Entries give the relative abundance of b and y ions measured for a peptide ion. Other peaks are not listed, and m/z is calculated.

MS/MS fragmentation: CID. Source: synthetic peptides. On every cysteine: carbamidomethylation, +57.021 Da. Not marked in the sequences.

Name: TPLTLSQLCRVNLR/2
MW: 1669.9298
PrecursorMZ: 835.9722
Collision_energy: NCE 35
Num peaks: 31
288.203 7 y2
312.192 14 b3
402.246 24 y3
413.239 14 b4
501.314 26 y4
526.324 7 b5
529.798 6 y8++
573.314 25 y9++
585.819 6 b10++
613.356 6 b6
629.856 18 y10++
635.353 4 b11++
657.415 27 y5
680.380 19 y11++
692.374 19 b12++
741.414 20 b7
748.916 15 b13++
785.448 100 y13++
817.446 69 y6
854.498 6 b8
930.530 8 y7
1014.529 5 b9
1058.589 4 y8
1145.621 8 y9
1170.630 19 b10
1258.705 5 y10
1269.698 18 b11
1359.753 3 y11
1383.741 14 b12
1472.837 1 y12
1496.825 41 b13

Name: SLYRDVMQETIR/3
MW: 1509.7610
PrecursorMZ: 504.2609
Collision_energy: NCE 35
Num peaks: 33
144.605 1 y2++
175.119 2 y1
195.129 1 y3++
201.123 9 b2
288.203 3 y2
318.161 1 b5++
323.680 8 y5++
364.187 1 b3
367.695 6 b6++
389.200 21 y6++
389.251 21 y3
433.215 10 b7++
438.734 1 y7++
496.247 3 y8++
497.245 4 b8++
518.293 23 y4
520.288 2 b4
561.766 10 b9++
574.298 4 y9++
612.290 3 b10++
635.315 1 b5
646.352 31 y5
655.830 100 y10++
668.832 1 b11++
712.372 1 y11++
734.383 16 b6
777.392 4 y6
865.424 9 b7
876.461 1 y7
991.488 1 y8
993.482 1 b8
1122.525 1 b9
1147.589 1 y9

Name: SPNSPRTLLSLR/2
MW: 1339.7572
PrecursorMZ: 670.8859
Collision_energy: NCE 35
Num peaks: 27
288.203 14 y2
299.135 10 b3
320.164 2 b6++
370.688 2 b7++
375.235 20 y3
386.167 16 b4
427.230 5 b8++
429.780 5 y7++
478.306 73 y8++
483.220 8 b5
488.319 24 y4
521.822 50 y9++
527.288 14 b10++
578.844 28 y10++
601.403 34 y5
627.370 49 y11++
639.321 100 b6
702.451 56 y6
740.369 10 b7
853.453 20 b8
858.552 3 y7
955.605 10 y8
966.537 68 b9
1042.637 3 y9
1053.569 41 b10
1156.680 1 y10
1166.653 96 b11

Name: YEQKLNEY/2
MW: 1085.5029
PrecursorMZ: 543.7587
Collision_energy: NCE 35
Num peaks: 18
182.081 22 y1
275.137 1 b4++
293.113 77 b2
311.124 6 y2
388.701 3 b6++
397.706 3 y6++
421.172 15 b3
425.167 10 y3
453.222 41 b7++
462.227 3 y7++
538.251 1 y4
549.267 4 b4
662.351 15 b5
666.346 26 y5
776.394 32 b6
794.404 100 y6
905.436 55 b7
923.447 8 y7